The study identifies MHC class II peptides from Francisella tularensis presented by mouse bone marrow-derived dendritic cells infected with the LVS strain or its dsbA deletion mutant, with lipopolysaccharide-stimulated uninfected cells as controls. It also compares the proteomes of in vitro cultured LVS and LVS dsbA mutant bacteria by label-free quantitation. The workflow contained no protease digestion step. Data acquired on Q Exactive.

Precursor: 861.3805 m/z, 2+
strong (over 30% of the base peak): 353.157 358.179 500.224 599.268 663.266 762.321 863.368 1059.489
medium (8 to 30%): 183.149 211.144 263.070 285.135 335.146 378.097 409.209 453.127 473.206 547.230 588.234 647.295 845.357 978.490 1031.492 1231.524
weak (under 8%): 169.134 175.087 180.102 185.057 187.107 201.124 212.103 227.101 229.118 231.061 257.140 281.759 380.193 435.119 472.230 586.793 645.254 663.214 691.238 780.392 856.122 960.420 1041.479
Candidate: SQHFFDTPVPLM[+15.9949]DDG
Confidence: 99%
PTMs: oxidation on M12
Share of listed intensity explained: 85%
Bond coverage: 8 of 14
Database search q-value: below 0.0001
Protein: Syntaxin-16 (Stx16, Q8BVI5)
Residues: 195-209
Precursor neutral mass: 1720.746 Da
Peak labels:
453.127	y4
663.266	y6
353.157	b3
500.224	b4
647.295	b5
762.321	b6
863.368	b7
960.420	b8
1059.489	b9
435.119	y4-H2O
599.268	y6-CH4SO
645.254	y6-H2O
335.146	b3-H2O
845.357	b7-H2O
1041.479	b9-H2O
472.230	a4
1031.492	a9
183.149	internal-PL-CO
211.144	internal-PL
231.061	internal-DD
257.140	internal-HF-CO
263.070	internal-M[+15.9949]D
285.135	internal-HF
358.179	internal-PLM[+15.9949]
378.097	internal-M[+15.9949]DD
473.206	internal-PLM[+15.9949]D
547.230	internal-HFFD
588.234	internal-PLM[+15.9949]DD